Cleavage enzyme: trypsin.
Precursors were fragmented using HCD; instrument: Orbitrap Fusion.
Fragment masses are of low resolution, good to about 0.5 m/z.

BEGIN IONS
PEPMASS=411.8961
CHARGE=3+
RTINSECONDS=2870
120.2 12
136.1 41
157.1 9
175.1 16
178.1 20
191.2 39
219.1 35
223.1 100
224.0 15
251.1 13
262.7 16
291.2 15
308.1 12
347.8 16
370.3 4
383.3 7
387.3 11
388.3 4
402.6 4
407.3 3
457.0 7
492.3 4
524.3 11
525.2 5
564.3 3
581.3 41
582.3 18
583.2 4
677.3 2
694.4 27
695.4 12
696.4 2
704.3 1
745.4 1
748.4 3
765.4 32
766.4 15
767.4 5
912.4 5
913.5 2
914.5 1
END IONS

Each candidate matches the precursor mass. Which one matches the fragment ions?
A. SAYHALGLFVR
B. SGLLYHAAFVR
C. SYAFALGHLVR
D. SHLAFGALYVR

(C)
Count the b and y ions that match: 6 for A, 3 for B, 14 for C and 2 for D.

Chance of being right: 99%
Peak assignments: 120.2 imm. F, 136.1 imm. Y, 157.1 y1-H2O, 175.1 y1, 223.1 a2, 251.1 b2, 262.7 y4++, 291.2 y5++, 347.8 y6++, 370.3 y3-NH3, 383.3 y7++, 387.3 y3, 388.3 y3 iso1, 457.0 y8++, 492.3 y9++, 524.3 y4, 564.3 y5-NH3, 581.3 y5, 582.3 y5 iso1, 694.4 y6, 695.4 y6 iso1, 748.4 y7-NH3, 765.4 y7, 766.4 y7 iso1, 912.4 y8, 913.5 y8 iso1